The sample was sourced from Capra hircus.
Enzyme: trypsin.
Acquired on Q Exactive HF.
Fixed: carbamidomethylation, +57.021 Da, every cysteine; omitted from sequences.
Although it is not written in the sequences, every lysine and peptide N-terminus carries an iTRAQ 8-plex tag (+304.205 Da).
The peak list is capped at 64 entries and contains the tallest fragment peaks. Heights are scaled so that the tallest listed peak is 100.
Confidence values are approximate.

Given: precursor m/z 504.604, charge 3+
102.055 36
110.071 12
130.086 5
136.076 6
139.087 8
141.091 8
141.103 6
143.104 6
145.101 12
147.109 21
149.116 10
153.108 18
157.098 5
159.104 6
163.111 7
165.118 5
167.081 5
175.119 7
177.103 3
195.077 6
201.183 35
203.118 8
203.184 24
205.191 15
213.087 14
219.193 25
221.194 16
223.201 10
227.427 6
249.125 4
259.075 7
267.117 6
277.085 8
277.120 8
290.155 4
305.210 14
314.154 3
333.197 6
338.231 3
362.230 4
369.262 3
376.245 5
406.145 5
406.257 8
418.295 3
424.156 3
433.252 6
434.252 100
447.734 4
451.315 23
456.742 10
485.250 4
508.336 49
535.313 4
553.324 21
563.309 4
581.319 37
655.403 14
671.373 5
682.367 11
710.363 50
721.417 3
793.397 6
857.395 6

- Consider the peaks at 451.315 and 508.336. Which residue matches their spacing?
  The spacing comes out at 57.021. That corresponds to glycine (G), residue mass 57.021.

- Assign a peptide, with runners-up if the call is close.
  EFEM(ox)FGK - firm, 99%

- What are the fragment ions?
  434.252 -> b1, 710.363 -> b3, 508.336 -> y2, 581.319 -> b2, 102.055 -> imm E, 451.315 -> y1, 553.324 -> a2, 655.403 -> y3, 305.210 -> tag ion, 682.367 -> a3, 406.257 -> a1, 277.085 -> int EM(ox), 259.075 -> int EM(ox)-H2O, 857.395 -> b4, 793.397 -> b4-CH4SO, 563.309 -> b2-H2O

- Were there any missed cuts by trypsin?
  No.